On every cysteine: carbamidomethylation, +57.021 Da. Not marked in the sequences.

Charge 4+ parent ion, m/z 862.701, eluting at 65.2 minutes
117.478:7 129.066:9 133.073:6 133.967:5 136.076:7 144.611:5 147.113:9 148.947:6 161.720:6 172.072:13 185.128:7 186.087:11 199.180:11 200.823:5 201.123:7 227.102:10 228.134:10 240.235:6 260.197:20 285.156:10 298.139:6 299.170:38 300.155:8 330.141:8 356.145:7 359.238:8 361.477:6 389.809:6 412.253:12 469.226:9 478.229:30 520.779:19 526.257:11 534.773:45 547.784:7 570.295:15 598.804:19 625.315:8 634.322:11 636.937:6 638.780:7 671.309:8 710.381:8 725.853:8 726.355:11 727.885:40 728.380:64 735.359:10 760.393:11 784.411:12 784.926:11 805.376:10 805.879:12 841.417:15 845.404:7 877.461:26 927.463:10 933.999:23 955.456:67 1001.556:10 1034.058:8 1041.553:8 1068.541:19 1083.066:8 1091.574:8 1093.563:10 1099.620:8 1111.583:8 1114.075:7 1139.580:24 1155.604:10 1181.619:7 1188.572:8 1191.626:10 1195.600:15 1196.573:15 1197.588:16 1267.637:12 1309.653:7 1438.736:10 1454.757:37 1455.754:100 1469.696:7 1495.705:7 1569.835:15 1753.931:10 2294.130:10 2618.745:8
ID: TNDRPSIGNLAGANSLLNALPEEVIQHTFN[Deamidated]LK - probable
Mods: deamidation on N30
Calculated monoisotopic mass: 3446.7794 Da
Share of listed intensity explained: 65%
Organism: Glycine max
Neutral mass: 3446.775 Da
Ions assigned: 129.07 internal AG | 147.11 y1+ | 172.07 internal GN | 185.13 internal LA | 186.09 internal AN | 201.12 internal SI | 227.10 internal PE | 228.13 internal NL | 260.20 y2+ | 285.16 internal IGN | 299.17 internal NLA | 330.14 internal GANS | 356.15 internal PEE | 412.25 internal LLNA | 469.23 b9-H2O++ | 478.23 b9++ | 526.26 b10-NH3++ | 534.77 b10++ | 570.30 b11++ | 598.80 b12++ | 625.32 b13-H2O++ | 634.32 b13++ | 671.31 b6+ | 725.85 b15-H2O++ | 726.36 b15-NH3++ | 728.38 y12++ | 760.39 y6+ | 784.93 y13++ | 841.42 b8+ | 877.46 y15++ | 927.46 a9+ | 934.00 y16++ | 955.46 b9+ | 1034.06 y18++ | 1068.54 b10+ | 1111.58 a11+ | 1139.58 b11+ | 1181.62 y22-H2O++ | 1267.64 b13+ | 1438.74 y12-NH3+ | 1454.76 b28-H2O++ | 1455.75 y12+ | 1753.93 y15+

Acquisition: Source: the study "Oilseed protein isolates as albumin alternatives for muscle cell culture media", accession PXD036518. Alkaline extraction (pH 12.5), acid precipitation (pH 4.5), resolubilization at pH 7.2, 3 kDa ultrafiltration; DTT/IAA, S-trap trypsin digestion; nanoLC C18 100-min gradient, Orbitrap Exploris 480 DDA. Conditions of this sample: organism: Glycine max; material: soybean protein isolate; extract: alkaline extraction, acid precipitation, soluble at pH 7.2, ultrafiltration 3 kDa. Proteolytic enzyme: trypsin. The instrument in this experiment was Orbitrap Exploris 480; ions were fragmented by HCD.